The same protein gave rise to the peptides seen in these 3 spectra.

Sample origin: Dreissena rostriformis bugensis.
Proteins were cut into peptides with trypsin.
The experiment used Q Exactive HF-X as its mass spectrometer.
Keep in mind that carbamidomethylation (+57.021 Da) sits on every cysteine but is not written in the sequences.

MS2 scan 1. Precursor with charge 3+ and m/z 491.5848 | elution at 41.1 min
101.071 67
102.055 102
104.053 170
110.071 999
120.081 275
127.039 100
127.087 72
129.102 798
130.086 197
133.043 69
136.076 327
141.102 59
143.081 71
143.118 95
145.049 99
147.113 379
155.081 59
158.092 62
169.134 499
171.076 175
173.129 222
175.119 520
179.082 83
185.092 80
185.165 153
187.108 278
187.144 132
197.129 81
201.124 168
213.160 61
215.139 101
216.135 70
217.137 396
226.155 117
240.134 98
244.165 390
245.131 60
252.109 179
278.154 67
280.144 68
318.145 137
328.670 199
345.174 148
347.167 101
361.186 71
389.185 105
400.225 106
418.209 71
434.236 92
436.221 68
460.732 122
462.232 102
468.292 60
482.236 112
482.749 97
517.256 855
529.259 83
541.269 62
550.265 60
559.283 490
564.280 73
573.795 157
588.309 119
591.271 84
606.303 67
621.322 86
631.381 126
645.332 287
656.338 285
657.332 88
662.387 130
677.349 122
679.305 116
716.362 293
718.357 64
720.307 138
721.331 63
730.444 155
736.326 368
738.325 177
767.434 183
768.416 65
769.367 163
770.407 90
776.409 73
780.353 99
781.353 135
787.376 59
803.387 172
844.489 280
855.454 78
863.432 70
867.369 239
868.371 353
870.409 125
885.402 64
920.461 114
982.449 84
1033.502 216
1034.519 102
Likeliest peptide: IVEKDTMPPTGER
Confidence: 0.99
Other possibilities: nothing close
Fragment annotation: immonium E = 102.055; immonium M = 104.053; y1-NH3 = 158.092; y1 = 175.119; a2 = 185.165; b2 = 213.160; y5++ = 280.144; y6++ = 328.670; y3 = 361.186; y4 = 462.232; y5-H2O = 541.269; y5 = 559.283; y6 = 656.338; y7-H2O = 769.367; y7 = 787.376; y8-H2O = 870.409
Looks chimeric with: IMGENSAMK (2+, m/z 490.73): y1 = 147.113; b2 = 245.131; y2 = 278.154; y4 = 436.221; y5 = 550.265; y6 = 679.305; y7 = 736.326; y8 = 867.369

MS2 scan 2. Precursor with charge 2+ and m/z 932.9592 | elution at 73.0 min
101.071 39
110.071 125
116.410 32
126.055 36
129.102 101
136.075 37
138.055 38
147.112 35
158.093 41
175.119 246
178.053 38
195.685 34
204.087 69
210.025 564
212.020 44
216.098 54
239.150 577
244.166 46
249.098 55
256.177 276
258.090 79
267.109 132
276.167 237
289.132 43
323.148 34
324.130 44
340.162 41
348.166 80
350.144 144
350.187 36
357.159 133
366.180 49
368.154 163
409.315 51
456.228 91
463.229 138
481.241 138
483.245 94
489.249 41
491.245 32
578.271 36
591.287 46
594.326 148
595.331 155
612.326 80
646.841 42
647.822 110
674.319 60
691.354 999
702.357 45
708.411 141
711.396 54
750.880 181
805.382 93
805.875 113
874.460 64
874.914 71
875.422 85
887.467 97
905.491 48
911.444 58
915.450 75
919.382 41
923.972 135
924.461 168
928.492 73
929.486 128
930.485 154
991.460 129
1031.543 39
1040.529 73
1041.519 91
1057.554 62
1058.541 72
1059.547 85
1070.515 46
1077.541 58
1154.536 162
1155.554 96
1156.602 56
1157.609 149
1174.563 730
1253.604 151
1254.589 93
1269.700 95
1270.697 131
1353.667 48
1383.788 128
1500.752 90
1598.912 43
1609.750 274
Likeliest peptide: VRPCVVYGGADIGSQMR
Confidence: 0.99
Other possibilities: nothing close
Fragment annotation: immonium Q = 101.071; immonium Y = 136.075; y1-NH3 = 158.093; y1 = 175.119; internal SQ = 216.098; b2-NH3 = 239.150; b2 = 256.177; internal PC = 258.090; y2-NH3 = 289.132; internal PCV = 357.159; internal PCVV = 456.228; y5 = 578.271; b5-H2O = 594.326; b5 = 612.326; y6-NH3 = 674.319; y6 = 691.354; b6 = 711.396; y15++ = 805.382; b7 = 874.460; y16-NH3++ = 874.914; y16-NH3++ isotope = 875.422; precursor-H2O++ = 923.972; precursor-NH3++ = 924.461; y10 = 991.460; a10 = 1031.543; b10-H2O = 1041.519; b10 = 1059.547; y11 = 1154.536; b11 = 1174.563; y12 = 1253.604; y15 = 1609.750

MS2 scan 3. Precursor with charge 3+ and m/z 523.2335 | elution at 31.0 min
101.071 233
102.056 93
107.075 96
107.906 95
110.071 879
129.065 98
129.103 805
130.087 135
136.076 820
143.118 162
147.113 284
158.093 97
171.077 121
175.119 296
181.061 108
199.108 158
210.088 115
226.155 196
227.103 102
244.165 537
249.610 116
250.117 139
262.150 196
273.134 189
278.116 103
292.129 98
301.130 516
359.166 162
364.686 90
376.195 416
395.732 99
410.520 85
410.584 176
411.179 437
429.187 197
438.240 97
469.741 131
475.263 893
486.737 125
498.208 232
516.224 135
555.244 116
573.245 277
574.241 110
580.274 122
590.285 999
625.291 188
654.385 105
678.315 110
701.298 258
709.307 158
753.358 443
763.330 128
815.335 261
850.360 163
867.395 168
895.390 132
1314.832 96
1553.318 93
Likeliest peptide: HYQSGQNYDVNSR
Confidence: 0.99
Other possibilities: nothing close
Fragment annotation: immonium Q = 101.071; immonium H = 110.071; immonium Y = 136.076; y1-NH3 = 158.093; y1 = 175.119; b4-H2O++ = 249.610; y2 = 262.150; a2 = 273.134; b5-H2O++ = 278.116; internal YQ = 292.129; b2 = 301.130; y3-NH3 = 359.166; y3 = 376.195; b3-H2O = 411.179; b3 = 429.187; y4 = 475.263; b4-H2O = 498.208; b4 = 516.224; b5 = 573.245; y5 = 590.285; y11-H2O++ = 625.291; b6 = 701.298; y6 = 753.358; b7 = 815.335; y7-NH3 = 850.360; y7 = 867.395

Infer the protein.
RNA helicase (DPMN_135998, A0A9D4JDD9, Dreissena polymorpha).

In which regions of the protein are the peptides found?
HYQSGQNYDVNSR (217-229), VRPCVVYGGADIGSQMR (409-425), IVEKDTMPPTGER (478-490).

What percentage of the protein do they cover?
Sequence coverage is 5% (43 of 784 residues).